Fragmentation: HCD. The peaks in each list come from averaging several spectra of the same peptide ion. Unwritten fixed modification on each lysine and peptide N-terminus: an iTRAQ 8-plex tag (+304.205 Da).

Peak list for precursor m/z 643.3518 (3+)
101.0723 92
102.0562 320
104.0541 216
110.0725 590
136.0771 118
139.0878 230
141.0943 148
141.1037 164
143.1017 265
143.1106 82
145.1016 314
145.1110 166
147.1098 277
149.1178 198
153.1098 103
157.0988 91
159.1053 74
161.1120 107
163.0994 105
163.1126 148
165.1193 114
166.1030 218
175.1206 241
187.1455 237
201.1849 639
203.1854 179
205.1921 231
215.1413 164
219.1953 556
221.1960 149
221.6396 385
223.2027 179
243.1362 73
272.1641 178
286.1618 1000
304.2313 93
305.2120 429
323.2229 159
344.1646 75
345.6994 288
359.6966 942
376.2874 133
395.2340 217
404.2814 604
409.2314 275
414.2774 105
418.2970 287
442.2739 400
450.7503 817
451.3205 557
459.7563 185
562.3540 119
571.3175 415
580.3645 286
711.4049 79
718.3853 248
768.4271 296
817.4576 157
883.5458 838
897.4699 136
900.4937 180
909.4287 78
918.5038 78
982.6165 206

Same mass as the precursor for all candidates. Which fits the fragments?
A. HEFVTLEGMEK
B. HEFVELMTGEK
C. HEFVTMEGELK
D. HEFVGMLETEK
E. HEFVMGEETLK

Answer: A
b and y ions with a match: 15 for A, 10 for B, 11 for C, 10 for D and 9 for E.

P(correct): 0.99
Labelled peaks: {"102.06": "imm E", "104.05": "imm M", "110.07": "imm H", "187.15": "TL-CO internal", "215.14": "TL internal", "221.64": "b1++", "243.14": "LE internal", "286.16": "b2++", "305.21": "cleaved tag", "359.70": "b3++", "409.23": "b4++", "414.28": "a1", "442.27": "b1", "450.75": "b5-H2O++", "451.32": "y1", "459.76": "b5++", "562.35": "y2-H2O", "571.32": "b2", "580.36": "y2", "711.40": "y3", "718.39": "b3", "768.43": "y4", "817.46": "b4", "897.47": "y5", "900.49": "b5-H2O", "918.50": "b5"}